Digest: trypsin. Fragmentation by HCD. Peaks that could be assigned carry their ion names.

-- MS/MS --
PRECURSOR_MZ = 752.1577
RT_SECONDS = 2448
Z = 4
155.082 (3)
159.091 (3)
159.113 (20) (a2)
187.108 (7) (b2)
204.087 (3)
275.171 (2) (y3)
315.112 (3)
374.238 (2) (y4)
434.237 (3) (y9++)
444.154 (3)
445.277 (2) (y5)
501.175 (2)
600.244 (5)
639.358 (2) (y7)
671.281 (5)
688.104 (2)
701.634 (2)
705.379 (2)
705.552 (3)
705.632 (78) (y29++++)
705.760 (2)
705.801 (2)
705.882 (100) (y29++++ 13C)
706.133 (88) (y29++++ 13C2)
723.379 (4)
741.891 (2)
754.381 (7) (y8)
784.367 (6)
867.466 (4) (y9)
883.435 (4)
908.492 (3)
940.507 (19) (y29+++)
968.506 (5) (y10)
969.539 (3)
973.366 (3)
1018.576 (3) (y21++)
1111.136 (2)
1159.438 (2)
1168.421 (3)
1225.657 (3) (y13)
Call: SVPGC[+57.0215]EGVALVVAQTKAISGLTIDGHAVGAK - 0.90
Share of listed intensity explained: 82%
Residues the ladder does not order: S1-V2, P3-L10, V11-I18, S19-L21, G25-H26, G29-K31